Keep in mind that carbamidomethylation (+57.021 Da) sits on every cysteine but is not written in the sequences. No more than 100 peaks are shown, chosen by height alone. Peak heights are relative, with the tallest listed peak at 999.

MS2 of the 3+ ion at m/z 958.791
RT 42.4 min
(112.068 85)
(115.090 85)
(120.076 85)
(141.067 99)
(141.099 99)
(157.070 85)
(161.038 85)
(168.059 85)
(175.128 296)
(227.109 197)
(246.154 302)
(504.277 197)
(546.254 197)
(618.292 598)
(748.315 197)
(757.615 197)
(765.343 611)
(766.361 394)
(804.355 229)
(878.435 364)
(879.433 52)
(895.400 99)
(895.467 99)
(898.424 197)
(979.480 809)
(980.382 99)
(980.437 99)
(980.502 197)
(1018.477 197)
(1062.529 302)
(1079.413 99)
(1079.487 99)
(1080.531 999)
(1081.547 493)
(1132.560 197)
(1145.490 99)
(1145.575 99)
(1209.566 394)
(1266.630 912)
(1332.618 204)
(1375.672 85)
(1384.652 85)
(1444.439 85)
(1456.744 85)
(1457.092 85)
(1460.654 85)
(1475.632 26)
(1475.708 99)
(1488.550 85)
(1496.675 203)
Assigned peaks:
  246.154 y2 +AR
  618.292 y5 +DQE
  765.343 y6 +F
  878.435 y7 +L
  979.480 y8 +T
  1080.531 y9 +T
  1266.630 y10 +W
  1062.529 y18(2+)
  504.277 b4
  1209.566 b10
  748.315 y6-17
  879.433 y7+i
Candidate peptides: {"YILNCSITDETGQLWTTLFDQEAR": 0.90}
PTMs: only the fixed ones | Formula: C126H192N32O43S | Share of listed intensity explained: 51% | Bonds covered: 10 of 23 | Observed mass: 2873.351 Da | Order not shown by the fragments: Y1-N4, C5-S6, I7-E10, T11-L14, D20-E22, A23-R24

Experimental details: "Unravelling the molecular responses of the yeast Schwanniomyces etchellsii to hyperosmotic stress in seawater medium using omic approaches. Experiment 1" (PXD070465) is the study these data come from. The sample: organism: Schwanniomyces etchellsii; strain: CECT 11406; material: yeast cells. The sample was digested using trypsin. Mass spectrometer used: TripleTOF 6600+.